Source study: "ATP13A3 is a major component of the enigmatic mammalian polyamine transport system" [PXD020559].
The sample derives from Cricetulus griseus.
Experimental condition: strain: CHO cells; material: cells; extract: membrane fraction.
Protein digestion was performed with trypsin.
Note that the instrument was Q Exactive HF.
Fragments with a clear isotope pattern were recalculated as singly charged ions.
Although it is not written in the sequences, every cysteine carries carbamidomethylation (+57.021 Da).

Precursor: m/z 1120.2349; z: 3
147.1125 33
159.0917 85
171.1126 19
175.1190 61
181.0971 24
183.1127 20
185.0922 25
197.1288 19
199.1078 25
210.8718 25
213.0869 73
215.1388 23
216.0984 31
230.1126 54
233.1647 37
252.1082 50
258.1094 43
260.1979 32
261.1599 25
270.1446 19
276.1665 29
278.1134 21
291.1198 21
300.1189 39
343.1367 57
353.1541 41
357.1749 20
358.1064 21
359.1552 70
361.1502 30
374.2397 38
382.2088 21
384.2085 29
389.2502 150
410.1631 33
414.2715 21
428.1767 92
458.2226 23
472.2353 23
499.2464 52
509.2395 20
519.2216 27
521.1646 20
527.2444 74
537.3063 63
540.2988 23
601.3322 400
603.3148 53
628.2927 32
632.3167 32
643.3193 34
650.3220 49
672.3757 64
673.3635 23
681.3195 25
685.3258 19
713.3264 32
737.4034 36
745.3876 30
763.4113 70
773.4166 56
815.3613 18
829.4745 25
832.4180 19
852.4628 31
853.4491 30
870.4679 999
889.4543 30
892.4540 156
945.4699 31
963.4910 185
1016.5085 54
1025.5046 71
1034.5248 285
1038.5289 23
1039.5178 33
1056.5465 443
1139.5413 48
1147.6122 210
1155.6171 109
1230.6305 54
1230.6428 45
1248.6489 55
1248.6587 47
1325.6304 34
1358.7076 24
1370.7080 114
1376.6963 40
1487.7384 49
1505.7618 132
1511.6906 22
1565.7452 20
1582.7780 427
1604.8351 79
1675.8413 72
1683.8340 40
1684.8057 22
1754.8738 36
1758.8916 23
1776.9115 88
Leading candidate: HNTPSLLEAALTQEVATPDSQVWPTAPDITR
Match confidence: very strong
Matched intensity: 77%
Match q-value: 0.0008
Precursor neutral mass: 3357.683 Da
Order not shown by the fragments: H1-N2, P4-L6, Q13-E14, P18-D19, S20-Q21, T25-A26, P27-D28
Assigned peaks: 159.0917 (W immonium); 171.1126 (int. VA); 175.1190 (y1); 181.0971 (int. TP-H2O); 185.0922 (int. PS); 197.1288 (int. LT-H2O); 199.1078 (int. TP); 213.0869 (int. PD); 215.1388 (int. LT); 216.0984 (int. NT); 230.1126 (int. TQ); 252.1082 (b2); 258.1094 (int. QE); 270.1446 (int. ATP); 276.1665 (y2); 300.1189 (int. PDS); 353.1541 (b3); 357.1749 (int. QEV); 359.1552 (int. TQE); 382.2088 (b7^2); 389.2502 (y3); 428.1767 (int. PDSQ); 458.2226 (int. TQEV); 527.2444 (int. PDSQV); 601.3322 (y5); 632.3167 (b6-H2O); 650.3220 (b6); 713.3264 (int. PDSQVW); 763.4113 (b7); 773.4166 (y7); 852.4628 (y8-H2O); 853.4491 (y8-NH3); 870.4679 (y8); 892.4540 (b8); 963.4910 (b9); 1016.5085 (b10-H2O); 1034.5248 (b10); 1039.5178 (y9-NH3); 1056.5465 (y9); 1147.6122 (b11); 1155.6171 (y10); 1230.6428 (b12-H2O); 1248.6587 (b12); 1358.7076 (b13-H2O); 1370.7080 (y12); 1487.7384 (b14-H2O); 1505.7618 (b14); 1582.7780 (y14); 1604.8351 (b15); 1683.8340 (y15); 1754.8738 (y16); 1758.8916 (b17-H2O); 1776.9115 (b17)